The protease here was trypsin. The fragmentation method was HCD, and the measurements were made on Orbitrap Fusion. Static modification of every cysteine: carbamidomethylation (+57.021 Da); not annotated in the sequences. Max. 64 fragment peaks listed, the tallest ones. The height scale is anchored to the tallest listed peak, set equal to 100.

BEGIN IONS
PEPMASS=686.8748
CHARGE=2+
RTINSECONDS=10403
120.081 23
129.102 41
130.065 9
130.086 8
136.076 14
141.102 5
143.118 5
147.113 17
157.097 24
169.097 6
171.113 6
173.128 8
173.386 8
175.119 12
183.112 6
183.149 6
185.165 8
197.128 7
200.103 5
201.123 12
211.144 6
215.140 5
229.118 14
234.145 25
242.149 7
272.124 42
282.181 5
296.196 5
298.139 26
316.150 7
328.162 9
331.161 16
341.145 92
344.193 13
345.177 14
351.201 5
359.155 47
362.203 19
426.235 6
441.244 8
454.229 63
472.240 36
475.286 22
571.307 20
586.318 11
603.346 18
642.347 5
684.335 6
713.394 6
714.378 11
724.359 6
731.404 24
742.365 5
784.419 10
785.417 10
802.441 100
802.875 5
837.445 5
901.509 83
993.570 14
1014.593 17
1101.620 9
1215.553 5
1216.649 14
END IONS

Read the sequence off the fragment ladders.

The precursor m/z of 686.8748 at charge 2+ translates to a neutral mass of 1371.735 Da.

With water plus a proton (19.018) as the starting point, the y ladder from the C-terminus reads:
y1 147.113: +128.095 = K
y2 234.145: +87.032 = S
y3 362.203: +128.058 = Q
y4 475.286: +113.083 = L/I
y5 603.346: +128.060 = Q
y6 731.404: +128.058 = Q
y7 802.441: +71.037 = A
y8 901.509: +99.068 = V
y9 1014.593: +113.084 = L/I
y10 1101.620: +87.027 = S
y11 1216.649: +115.029 = D
End of the y ladder to MH+: 156.09 = possibly R, or G + V (order not shown)

The b ladder begins at 1.007 (a proton) and is read from the N-terminus:
b? 157.097: +156.090 = possibly R, or G + V (order not shown)
b? 272.124: +115.027 = D
b? 359.155: +87.031 = S
b? 472.240: +113.085 = L/I
b? 571.307: +99.067 = V
b? 642.347: +71.040 = A

So far the sequence reads (156.090 Da)DSLVAQQLQSK, with masses in place of the unread parts. L is written for L/I.

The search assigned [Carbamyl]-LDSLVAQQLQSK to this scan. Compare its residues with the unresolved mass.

The gap of 156.090 is [Carbamyl]-L, calculated 156.090.
The whole peptide comes to 1371.736 Da, against 1371.735 measured.

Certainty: fairly high, 90%
Assigned peaks: y7 802.44; b3-H2O 341.15; y8 901.51; b4-H2O 454.23; b3 359.16; b2 272.12; a1 129.10; b4 472.24; int. DSL-H2O 298.14; y2 234.15; b1 157.10; y6 731.40; y4 475.29; b5 571.31; y3 362.20; y5 603.35; y9 1014.59; y1 147.11; a3 331.16; y3-NH3 345.18; y11 1216.65; y3-H2O 344.19; int. SL 201.12; y6-NH3 714.38; y5-NH3 586.32; y7-NH3 785.42; y10 1101.62; int. AQQ 328.16; int. SL-CO 173.13; int. AQQL 441.24; y1-NH3 130.09; int. DSL 316.15; int. QL 242.15; y6-H2O 713.39; int. VA 171.11; int. SL-H2O 183.11; b6 642.35; int. VA-CO 143.12; int. AQ 200.10